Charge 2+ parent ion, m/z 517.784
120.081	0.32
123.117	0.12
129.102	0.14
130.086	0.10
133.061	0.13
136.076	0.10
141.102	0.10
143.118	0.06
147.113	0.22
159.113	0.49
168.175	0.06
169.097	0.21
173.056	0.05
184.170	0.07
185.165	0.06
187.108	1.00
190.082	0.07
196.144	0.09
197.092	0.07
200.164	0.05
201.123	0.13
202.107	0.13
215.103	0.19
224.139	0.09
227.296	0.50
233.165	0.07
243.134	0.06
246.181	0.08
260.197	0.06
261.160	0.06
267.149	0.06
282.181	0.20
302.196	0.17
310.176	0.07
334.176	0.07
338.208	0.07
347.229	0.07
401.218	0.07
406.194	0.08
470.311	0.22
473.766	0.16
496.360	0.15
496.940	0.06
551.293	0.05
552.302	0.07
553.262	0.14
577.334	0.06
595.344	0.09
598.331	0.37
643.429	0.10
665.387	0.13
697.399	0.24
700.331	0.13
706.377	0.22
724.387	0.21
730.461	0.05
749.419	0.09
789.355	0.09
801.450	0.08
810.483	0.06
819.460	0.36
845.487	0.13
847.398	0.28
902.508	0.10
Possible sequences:
- RLLLFSDGN	0.75
Measured neutral mass: 1033.553 Da
Explained peaks:
- 120.081: immonium F
- 133.061: y1
- 173.056: y2-NH3
- 190.082: y2
- 496.360: b4
- 643.429: b5
- 730.461: b6
- 845.487: b7
- 902.508: b8

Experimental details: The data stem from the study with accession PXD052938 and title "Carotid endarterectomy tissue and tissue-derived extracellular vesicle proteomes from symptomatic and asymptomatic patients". The sample derives from Homo sapiens. Carotid endarterectomy specimens from symptomatic and asymptomatic patients were dissected into the maximally diseased plaque zone and adjacent marginal zones. Extracellular vesicles were isolated from each region and profiled by label-free proteomics alongside a subset of intact tissues. The aim is to see how the plaque vesicle proteome differs by symptom status and tissue region. Tissue was pulverised and extracted in RIPA buffer. EVs were isolated by collagenase digestion, size exclusion chromatography and density gradient ultracentrifugation. Digestion used the PreOmics iST kit (Lys-C/trypsin). Label-free LC-MS/MS was run on an Orbitrap Exploris 480. The enzyme used for digestion was trypsin. Fragmentation by HCD; spectra measured on Orbitrap Exploris 480.